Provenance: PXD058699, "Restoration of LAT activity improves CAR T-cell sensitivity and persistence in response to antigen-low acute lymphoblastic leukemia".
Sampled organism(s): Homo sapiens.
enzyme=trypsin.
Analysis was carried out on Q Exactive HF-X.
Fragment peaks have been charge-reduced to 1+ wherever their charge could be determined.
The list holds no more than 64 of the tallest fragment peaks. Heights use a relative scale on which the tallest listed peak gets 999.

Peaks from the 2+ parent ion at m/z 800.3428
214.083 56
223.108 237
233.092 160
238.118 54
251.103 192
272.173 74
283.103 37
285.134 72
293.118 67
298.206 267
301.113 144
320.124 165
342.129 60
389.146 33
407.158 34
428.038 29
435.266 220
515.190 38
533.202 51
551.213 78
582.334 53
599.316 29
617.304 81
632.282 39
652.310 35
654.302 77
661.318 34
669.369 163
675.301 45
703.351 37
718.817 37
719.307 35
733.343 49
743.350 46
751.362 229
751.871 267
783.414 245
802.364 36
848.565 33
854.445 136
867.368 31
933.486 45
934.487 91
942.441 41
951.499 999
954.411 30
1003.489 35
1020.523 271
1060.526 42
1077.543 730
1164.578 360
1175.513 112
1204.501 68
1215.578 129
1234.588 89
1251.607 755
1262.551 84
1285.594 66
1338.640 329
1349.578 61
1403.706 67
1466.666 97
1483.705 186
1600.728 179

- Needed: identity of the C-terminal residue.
  Lysine [K].

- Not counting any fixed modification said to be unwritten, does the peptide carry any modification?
  Yes, list phosphorylation on S6 and a SILAC label on K14.

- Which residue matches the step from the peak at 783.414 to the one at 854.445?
  A residue mass of 71.037, that of alanine (A), matches the observed gap of 71.031.

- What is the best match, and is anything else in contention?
  YSSSGS[Phospho]PANSFHFK[Label:2H(4)]
Confidence: 0.99

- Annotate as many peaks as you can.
  a2+: 223.108
b2-H2O+: 233.092
b2+: 251.103
int. FH: 285.134
y2+: 298.206
b3-H2O+: 320.124
b4-H2O+: 407.158
y3+: 435.266
b6-H3PO4+: 551.213
y4+: 582.334
int. PANSFH: 654.302
y5+: 669.369
y12++: 675.301
y13++: 718.817
b8-H3PO4+: 719.307
prec-H3PO4++: 751.362
y6+: 783.414
y7+: 854.445
y8-H2O+: 933.486
y8+: 951.499
y9-H3PO4+: 1020.523
y10-H3PO4+: 1077.543
y11-H3PO4+: 1164.578
y10+: 1175.513
b12-H3PO4+: 1204.501
y12-H3PO4+: 1251.607
y11+: 1262.551
y13-H3PO4+: 1338.640
y12+: 1349.578

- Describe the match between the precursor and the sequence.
  With a calculated m/z of 800.3425, the error comes to +0.4 ppm.

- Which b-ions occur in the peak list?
  b2.

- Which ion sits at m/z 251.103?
  m/z: 251.103 | Ion: b2+ | Description: the first 2 residues (YS), charge 1+

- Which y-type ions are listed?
  y2, y3, y4, y5, y6, y7, y8, y10, y11, y12 and y13.